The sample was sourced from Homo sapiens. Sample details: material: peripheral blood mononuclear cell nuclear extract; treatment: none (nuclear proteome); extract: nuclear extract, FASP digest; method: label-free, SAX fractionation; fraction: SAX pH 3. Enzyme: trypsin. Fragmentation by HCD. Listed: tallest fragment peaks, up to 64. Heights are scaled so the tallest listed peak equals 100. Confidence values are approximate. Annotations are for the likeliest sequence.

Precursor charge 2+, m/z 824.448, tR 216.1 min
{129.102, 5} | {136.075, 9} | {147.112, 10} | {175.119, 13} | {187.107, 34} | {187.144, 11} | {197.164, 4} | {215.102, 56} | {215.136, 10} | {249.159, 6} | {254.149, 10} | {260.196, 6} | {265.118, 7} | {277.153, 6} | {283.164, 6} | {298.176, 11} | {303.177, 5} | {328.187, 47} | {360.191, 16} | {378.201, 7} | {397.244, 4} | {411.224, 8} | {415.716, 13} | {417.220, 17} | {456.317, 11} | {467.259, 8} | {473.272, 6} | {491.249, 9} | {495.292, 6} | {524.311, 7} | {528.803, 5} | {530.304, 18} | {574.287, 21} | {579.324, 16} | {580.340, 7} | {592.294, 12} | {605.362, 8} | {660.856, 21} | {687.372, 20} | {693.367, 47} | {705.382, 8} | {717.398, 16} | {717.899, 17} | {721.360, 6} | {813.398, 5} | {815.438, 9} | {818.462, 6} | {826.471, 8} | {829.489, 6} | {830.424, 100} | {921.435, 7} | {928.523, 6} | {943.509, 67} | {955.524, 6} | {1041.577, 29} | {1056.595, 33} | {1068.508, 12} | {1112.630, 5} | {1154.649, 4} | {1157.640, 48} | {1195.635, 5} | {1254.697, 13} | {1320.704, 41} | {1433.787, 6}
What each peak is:
136.075: imm. Y
175.119: y(1)
187.107: a(2)
215.102: b(2)
249.159: internal-IY-CO
265.118: internal-YT
277.153: internal-IY
303.177: y(2)
328.187: b(3)
360.191: internal-IYT-H2O
378.201: internal-IYT
415.716: y(6)^2
417.220: y(3)
491.249: b(4)
528.803: y(8)^2
530.304: y(4)
574.287: b(5)-H2O
579.324: y(9)^2
592.294: b(5)
660.856: y(10)^2
687.372: b(6)-H2O
693.367: y(5)
705.382: b(6)
717.398: y(11)^2
717.899: y(11)^2 iso1
813.398: y(6)-NH3
815.438: precursor-H2O^2
818.462: b(7)
830.424: y(6)
943.509: y(7)
955.524: b(8)
1056.595: y(8)
1157.640: y(9)
1320.704: y(10)
1433.787: y(11)
Proposed peptide: DVIYTLIHYINQR
Estimated confidence: 99%
Alternative assignments: -
Modifications: none | Formula: C76H118N20O21 | Calculated mass: 1646.8780 Da | Explained intensity: 76%